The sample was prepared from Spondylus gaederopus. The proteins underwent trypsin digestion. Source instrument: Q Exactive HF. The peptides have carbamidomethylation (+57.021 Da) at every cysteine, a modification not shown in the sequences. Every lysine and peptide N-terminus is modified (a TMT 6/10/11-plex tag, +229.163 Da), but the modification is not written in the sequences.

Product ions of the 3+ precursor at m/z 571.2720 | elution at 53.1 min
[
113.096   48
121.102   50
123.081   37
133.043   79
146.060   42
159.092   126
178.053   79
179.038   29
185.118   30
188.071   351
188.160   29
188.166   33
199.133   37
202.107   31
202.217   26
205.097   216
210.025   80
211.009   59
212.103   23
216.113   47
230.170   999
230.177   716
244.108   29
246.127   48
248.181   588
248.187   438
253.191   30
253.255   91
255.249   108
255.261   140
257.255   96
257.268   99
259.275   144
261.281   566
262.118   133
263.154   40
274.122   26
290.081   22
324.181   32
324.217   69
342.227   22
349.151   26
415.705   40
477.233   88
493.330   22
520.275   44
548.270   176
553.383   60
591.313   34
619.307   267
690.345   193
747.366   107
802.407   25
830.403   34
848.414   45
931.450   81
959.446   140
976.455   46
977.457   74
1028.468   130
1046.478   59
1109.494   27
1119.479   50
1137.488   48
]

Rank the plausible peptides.
1) SCAAAGTECLISGW 99%

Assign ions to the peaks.
133.04 = imm C(cam) | 159.09 = imm W | 205.10 = y1 | 230.17 = tag ion | 244.11 = y2-H2O | 262.12 = y2 | 349.15 = y3 | 477.23 = b2 | 520.28 = a3 | 548.27 = b3 | 591.31 = a4 | 619.31 = b4 | 690.35 = b5 | 747.37 = b6 | 830.40 = b7-H2O | 848.41 = b7 | 959.45 = b8-H2O | 977.46 = b8 | 1109.49 = a9 | 1119.48 = b9-H2O | 1137.49 = b9

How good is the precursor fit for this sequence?
Calculation gives m/z 571.2709, hence an error of +1.9 ppm.

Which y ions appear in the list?
y1, y2 and y3.

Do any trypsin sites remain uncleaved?
None present.